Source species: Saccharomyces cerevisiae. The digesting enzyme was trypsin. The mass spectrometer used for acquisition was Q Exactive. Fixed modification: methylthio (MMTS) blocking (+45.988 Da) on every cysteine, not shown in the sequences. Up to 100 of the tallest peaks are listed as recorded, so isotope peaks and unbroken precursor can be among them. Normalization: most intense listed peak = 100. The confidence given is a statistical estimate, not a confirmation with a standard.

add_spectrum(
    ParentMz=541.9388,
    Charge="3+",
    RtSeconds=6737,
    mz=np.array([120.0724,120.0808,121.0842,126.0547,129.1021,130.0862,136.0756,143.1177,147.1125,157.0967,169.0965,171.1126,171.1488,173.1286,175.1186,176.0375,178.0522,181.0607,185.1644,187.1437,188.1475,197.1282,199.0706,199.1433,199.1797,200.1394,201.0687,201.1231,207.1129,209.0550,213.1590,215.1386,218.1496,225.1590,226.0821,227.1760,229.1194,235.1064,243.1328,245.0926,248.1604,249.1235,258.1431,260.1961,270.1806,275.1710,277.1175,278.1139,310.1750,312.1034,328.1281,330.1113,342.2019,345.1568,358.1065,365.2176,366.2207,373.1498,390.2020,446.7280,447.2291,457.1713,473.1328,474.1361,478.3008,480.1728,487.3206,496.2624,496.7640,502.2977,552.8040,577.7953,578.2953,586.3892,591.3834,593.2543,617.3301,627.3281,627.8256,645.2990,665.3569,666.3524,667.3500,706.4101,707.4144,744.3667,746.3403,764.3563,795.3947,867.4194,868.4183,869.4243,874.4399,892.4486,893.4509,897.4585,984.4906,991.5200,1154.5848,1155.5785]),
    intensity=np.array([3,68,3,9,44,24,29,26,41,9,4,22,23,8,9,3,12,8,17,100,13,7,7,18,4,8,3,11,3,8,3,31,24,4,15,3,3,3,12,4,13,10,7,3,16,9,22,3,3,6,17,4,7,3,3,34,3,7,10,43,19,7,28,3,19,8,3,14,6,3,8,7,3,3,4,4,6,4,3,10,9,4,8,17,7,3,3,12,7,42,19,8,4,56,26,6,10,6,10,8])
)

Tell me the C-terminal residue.
Lysine (K)

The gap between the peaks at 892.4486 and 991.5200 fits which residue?
It works out to 99.0714, which fits valine (V) (residue mass 99.0684).

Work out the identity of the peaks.
120.0808 F immonium
121.0842 F immonium M+1
129.1021 y1-H2O
130.0862 y1-NH3
147.1125 y1
226.0821 b2-H2O
248.1604 y2
342.2019 int. ELV
373.1498 b3-H2O
390.2020 int. FEL
446.7280 y7++
447.2291 y7++ M+1
496.2624 y8++
496.7640 y8++ M+1
552.8040 y9++
617.3301 y10++
645.2990 int. PFRDE
746.3403 int. PFRDET
795.3947 y6
874.4399 y7-H2O
892.4486 y7
893.4509 y7 M+1
991.5200 y8

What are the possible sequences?
ENFELVPFRDETK
Posterior probability: 99%

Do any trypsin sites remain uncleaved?
After R9; 1 in total.

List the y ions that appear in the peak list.
y1, y2, y6, y7, y8, y9 and y10.